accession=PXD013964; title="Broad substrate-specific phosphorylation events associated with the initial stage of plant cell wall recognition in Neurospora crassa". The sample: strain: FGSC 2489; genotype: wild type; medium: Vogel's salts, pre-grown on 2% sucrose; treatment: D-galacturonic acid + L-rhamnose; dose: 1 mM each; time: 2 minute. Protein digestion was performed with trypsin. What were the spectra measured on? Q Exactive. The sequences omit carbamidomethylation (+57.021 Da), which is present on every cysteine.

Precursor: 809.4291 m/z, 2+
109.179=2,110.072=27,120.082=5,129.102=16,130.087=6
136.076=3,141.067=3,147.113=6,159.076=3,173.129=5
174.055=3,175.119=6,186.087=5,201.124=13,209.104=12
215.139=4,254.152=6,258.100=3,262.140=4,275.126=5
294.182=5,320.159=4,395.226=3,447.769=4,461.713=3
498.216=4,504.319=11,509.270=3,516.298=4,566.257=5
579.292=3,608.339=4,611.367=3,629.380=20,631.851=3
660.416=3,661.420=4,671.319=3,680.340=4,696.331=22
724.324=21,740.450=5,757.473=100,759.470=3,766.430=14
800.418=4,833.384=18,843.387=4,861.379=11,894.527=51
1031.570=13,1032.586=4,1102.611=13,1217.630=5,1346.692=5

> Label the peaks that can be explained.
147.113 → y1
504.319 → y4
660.416 → y5
757.473 → y6
894.527 → y7
447.769 → y7^2+
1031.570 → y8
516.298 → y8^2+
1102.611 → y9
1217.630 → y10
1346.692 → y11
159.076 → b2
724.324 → b7
861.379 → b8
129.102 → y1-H2O
130.087 → y1-NH3
740.450 → y6-NH3
141.067 → b2-H2O
254.152 → b3-H2O
498.216 → b5-H2O
843.387 → b8-H2O
671.319 → b12-NH3^2+
696.331 → a7
833.384 → a8
800.418 → parent-H2O^2+
173.129 → internal SL-CO
201.124 → internal SL
209.104 → internal AH
275.126 → internal HH
611.367 → internal PRPFI
110.072 → Imm-H
120.082 → Imm-F

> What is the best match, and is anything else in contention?
1. ASLEDAHHPRPFIK - 0.99

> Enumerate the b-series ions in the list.
b2, b7 and b8.

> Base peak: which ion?
m/z 757.473 corresponds to y6, i.e. the last 6 residues (PRPFIK), charge 1+.